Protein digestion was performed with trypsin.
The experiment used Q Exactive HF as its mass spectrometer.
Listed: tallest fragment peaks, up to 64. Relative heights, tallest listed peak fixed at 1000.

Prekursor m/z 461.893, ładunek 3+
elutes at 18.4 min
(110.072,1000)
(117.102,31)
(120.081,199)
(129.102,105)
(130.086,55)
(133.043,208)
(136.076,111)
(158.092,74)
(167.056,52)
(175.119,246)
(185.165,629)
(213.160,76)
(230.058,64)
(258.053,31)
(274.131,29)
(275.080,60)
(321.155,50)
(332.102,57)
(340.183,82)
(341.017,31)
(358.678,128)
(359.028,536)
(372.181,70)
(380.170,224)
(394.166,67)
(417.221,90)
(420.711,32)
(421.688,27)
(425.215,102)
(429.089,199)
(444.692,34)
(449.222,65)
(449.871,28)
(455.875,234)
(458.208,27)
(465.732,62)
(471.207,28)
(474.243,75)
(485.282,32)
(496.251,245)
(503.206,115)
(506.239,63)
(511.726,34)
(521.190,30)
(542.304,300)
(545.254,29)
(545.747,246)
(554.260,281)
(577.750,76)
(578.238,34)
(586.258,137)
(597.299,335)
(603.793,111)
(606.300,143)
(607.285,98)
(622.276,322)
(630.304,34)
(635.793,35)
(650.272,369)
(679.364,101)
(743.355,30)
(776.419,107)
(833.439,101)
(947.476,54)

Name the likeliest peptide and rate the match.
LVC(+57.02)NGPHGM(+15.99)QVR (prob. 99%)

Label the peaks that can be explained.
immonium H at 110.072, a2+ at 185.165, y5-CH4SO+ at 542.304, y10-CH4SO++ at 554.260, y1+ at 175.119, immonium C(cam) at 133.043, y5+ at 606.300, y10++ at 586.258, y11-CH4SO++ at 603.793, y7-CH4SO+ at 776.419, y8-CH4SO+ at 833.439, y6-CH4SO+ at 679.364, y8-CH4SO++ at 417.221, y6-CH4SO++ at 340.183, y10-NH3++ at 577.750, b2+ at 213.160, y9-CH4SO++ at 474.243, y1-NH3+ at 158.092, y6++ at 372.181, y8++ at 449.222, y9++ at 506.239, int(C(+57.02)NG) at 332.102, y9-CH4SO+ at 947.476, y11++ at 635.793, y4-CH4SO+ at 485.282, y7++ at 420.711, y6+ at 743.355

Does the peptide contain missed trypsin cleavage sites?
Missed cleavages: none.

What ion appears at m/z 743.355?
The peak at m/z 743.355 is the ion y6+, which here means the last 6 residues (HGMQVR), charge 1+.